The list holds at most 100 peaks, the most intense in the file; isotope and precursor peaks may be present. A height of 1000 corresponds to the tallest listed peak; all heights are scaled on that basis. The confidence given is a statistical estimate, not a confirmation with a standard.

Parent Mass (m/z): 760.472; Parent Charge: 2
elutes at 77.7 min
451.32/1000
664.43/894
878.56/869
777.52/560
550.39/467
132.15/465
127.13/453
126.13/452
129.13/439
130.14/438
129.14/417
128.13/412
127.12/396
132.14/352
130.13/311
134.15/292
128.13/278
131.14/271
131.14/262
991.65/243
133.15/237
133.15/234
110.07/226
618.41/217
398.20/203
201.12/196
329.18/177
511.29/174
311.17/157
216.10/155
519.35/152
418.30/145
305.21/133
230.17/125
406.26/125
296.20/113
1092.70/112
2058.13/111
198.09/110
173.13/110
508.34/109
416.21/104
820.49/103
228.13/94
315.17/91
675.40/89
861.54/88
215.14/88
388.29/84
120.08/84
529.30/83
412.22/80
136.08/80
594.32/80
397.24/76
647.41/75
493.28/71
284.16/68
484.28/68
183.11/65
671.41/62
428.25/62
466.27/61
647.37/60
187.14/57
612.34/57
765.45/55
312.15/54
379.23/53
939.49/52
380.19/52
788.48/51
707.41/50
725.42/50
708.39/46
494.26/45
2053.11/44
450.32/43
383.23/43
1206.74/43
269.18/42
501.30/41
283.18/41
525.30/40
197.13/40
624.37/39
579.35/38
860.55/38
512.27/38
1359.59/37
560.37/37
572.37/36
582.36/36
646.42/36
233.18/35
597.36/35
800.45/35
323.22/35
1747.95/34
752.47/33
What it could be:
  ISLNTLTLNVK[+304.2071], near certain
Mods: a TMTpro tag on K11
Calculated mass: 1518.9306 Da
Explained intensity: 77%
Bond coverage: 9 of 10
Order not shown by the fragments: I1-S2
Interpreted peaks:
m/z 126.13: tag reporter
m/z 127.12: tag reporter
m/z 127.13: tag reporter
m/z 128.13: tag reporter
m/z 128.13: tag reporter
m/z 129.13: tag reporter
m/z 129.14: tag reporter
m/z 130.13: tag reporter
m/z 130.14: tag reporter
m/z 131.14: tag reporter
m/z 131.14: tag reporter
m/z 132.14: tag reporter
m/z 132.15: tag reporter
m/z 133.15: tag reporter
m/z 133.15: tag reporter
m/z 134.15: tag reporter
m/z 173.13: a2
m/z 183.11: b2-H2O
m/z 187.14: TL-CO internal
m/z 197.13: TL-H2O internal
m/z 198.09: NT-H2O internal
m/z 201.12: b2
m/z 215.14: TL internal
m/z 216.10: NT internal
m/z 228.13: LN internal
m/z 296.20: b3-H2O
m/z 305.21: whole tag
m/z 311.17: LNT-H2O internal
m/z 315.17: SLN internal
m/z 329.18: LNT internal
m/z 416.21: SLNT internal
m/z 428.25: b4
m/z 451.32: y1
m/z 501.30: a5
m/z 511.29: b5-H2O
m/z 512.27: b5-NH3
m/z 529.30: b5
m/z 550.39: y2
m/z 624.37: b6-H2O
m/z 647.41: y3-NH3
m/z 664.43: y3
m/z 725.42: b7-H2O
m/z 777.52: y4
m/z 860.55: y5-H2O
m/z 861.54: y5-NH3
m/z 878.56: y5
m/z 991.65: y6
m/z 1092.70: y7
m/z 1206.74: y8

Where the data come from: The sample analysed here came from Rattus norvegicus. Sample conditions: material: hippocampus; time: young adult (8 weeks old at start); tmt mix: ethanol gavage and water gavage rats; fraction: 13. Cleavage enzyme: trypsin. Which instrument? Q Exactive HF.